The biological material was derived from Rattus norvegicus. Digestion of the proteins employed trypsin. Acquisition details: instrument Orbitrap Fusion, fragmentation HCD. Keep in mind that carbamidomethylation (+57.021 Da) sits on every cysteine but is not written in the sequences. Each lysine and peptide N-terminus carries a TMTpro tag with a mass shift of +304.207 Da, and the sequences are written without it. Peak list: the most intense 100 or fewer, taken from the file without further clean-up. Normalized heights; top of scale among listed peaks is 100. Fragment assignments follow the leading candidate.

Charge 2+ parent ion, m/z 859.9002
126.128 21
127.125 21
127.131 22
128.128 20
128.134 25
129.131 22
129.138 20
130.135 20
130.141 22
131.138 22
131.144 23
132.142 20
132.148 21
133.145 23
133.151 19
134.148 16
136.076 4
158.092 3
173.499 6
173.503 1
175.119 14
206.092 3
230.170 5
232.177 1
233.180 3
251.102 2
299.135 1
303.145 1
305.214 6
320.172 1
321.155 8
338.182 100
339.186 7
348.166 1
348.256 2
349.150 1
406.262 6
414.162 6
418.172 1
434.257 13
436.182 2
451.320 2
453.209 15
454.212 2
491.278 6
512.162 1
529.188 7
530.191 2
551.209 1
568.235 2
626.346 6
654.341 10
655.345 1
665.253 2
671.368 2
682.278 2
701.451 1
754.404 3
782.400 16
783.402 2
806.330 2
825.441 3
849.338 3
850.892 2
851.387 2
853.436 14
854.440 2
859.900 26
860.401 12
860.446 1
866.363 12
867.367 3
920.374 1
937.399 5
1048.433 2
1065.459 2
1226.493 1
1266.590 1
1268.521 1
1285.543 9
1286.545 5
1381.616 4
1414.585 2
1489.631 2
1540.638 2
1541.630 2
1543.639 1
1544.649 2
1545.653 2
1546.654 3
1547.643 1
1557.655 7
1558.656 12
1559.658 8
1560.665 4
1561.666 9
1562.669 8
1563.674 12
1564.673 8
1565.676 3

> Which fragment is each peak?
175.119 y1, 338.182 y2, 453.209 y3, 568.235 y4, 682.278 y5, 866.363 y7, 937.399 y8, 1065.459 y9, 1285.543 y11, 434.257 b1, 491.278 b2, 654.341 b3, 782.400 b4, 853.436 b5, 1266.590 b9, 1381.616 b10, 158.092 y1-NH3, 320.172 y2-H2O, 321.155 y2-NH3, 436.182 y3-NH3, 551.209 y4-NH3, 665.253 y5-NH3, 849.338 y7-NH3, 920.374 y8-NH3, 1048.433 y9-NH3, 1268.521 y11-NH3, 406.262 a1, 626.346 a3, 754.404 a4, 825.441 a5, 850.892 precursor-H2O++, 851.387 precursor-NH3++, 859.900 precursor++, 299.135 internal PSN, 349.150 internal GYQ, 414.162 internal PSND, 529.188 internal PSNDD, 136.076 immonium Y, 305.214 tag ion, 126.128 reporter ion, 127.125 reporter ion, 127.131 reporter ion, 128.128 reporter ion, 128.134 reporter ion, 129.131 reporter ion, 129.138 reporter ion, 130.135 reporter ion, 130.141 reporter ion, 131.138 reporter ion, 131.144 reporter ion, 132.142 reporter ion, 132.148 reporter ion, 133.145 reporter ion, 133.151 reporter ion, 134.148 reporter ion, 339.186 y2 M+1, 454.212 y3 M+1, 530.191 internal PSNDD M+1, 655.345 b3 M+1, 783.402 b4 M+1, 854.440 b5 M+1, 860.401 precursor++ M+1, 867.367 y7 M+1, 1286.545 y11 M+1

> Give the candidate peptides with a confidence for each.
  EGYQAPSNDDYR, probability 0.99